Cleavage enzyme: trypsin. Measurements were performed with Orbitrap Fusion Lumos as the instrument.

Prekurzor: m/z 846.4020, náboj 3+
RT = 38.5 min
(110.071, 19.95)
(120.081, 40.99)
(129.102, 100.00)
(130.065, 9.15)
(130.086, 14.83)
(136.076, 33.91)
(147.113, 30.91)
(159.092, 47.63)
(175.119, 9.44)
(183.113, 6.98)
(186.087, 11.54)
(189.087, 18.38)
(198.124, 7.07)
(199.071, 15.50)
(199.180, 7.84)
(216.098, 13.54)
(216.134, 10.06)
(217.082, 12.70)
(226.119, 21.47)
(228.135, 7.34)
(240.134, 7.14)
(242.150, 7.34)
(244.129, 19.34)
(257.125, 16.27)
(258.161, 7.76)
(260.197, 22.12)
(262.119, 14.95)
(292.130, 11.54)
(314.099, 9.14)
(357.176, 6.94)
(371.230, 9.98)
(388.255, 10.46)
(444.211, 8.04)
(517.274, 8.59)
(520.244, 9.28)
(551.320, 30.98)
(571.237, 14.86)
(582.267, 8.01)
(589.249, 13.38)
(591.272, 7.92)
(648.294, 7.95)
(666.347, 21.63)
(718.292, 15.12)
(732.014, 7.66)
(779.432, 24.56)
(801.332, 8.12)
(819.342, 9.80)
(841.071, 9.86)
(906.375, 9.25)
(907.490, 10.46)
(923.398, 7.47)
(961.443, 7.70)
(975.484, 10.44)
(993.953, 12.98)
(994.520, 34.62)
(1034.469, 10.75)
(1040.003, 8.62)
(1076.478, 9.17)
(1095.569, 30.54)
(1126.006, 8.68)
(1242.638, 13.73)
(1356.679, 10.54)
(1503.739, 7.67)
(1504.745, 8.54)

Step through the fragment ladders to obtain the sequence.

Precursor m/z 846.4020, charge 3+, neutral mass 2536.184 Da.

y fragments, read from the C-terminus, starting with one water and one proton (19.018):
y1 147.113: +128.095 = K
y2 260.197: +113.084 = L/I
y3 388.255: +128.058 = Q
y4 551.320: +163.065 = Y
y5 666.347: +115.027 = D
y6 779.432: +113.085 = L/I
y7 907.490: +128.058 = Q
y8 994.520: +87.030 = S
y9 1095.569: +101.049 = T
y10 1242.638: +147.069 = F
y11 1356.679: +114.041 = N
y12 1503.739: +147.060 = F
Delta (MH+ - last y): 1033.45 = an unresolved gap

Reading from the N-terminal end, the b series starts at a proton (1.007):
b2 217.082: +216.075 = possibly D + T, or E + S
b? 589.249: +372.167 = perhaps W + W
b? 718.292: +129.043 = E
b? 819.342: +101.050 = T
b? 906.375: +87.033 = S
b? 1034.469: +128.094 = K

From these steps alone: (216.075 Da)(372.167 Da)ETSKFNFTSQLDYQLK. Read L as L or I.

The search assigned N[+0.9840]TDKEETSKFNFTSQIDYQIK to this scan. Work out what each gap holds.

N[+0.9840]T weighs 216.075, for the gap of 216.075.
DKE weighs 372.164, for the gap of 372.167.
The whole peptide comes to 2536.197 Da, against 2536.184 measured.

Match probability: 0.90
Assigned peaks: 120.081: imm. F; 129.102: y1-H2O; 130.086: y1-NH3; 136.076: imm. Y; 147.113: y1; 189.087: a2; 198.124: SK-H2O internal; 199.071: b2-H2O; 216.098: SQ internal; 216.134: SK internal; 217.082: b2; 242.150: QI internal; 244.129: DK internal; 260.197: y2; 262.119: FN internal; 292.130: YQ internal; 314.099: b3-H2O; 357.176: QID internal; 371.230: y3-NH3; 388.255: y3; 444.211: SQID internal; 520.244: QIDY internal; 551.320: y4; 571.237: b5-H2O; 582.267: b10-H2O++; 589.249: b5; 591.272: b10++; 648.294: b11++; 666.347: y5; 718.292: b6; 779.432: y6; 801.332: b7-H2O; 819.342: b7; 906.375: b8; 907.490: y7; 993.953: b17++; 994.520: y8; 1034.469: b9; 1095.569: y9; 1242.638: y10; 1356.679: y11; 1503.739: y12; 1504.745: y12 13C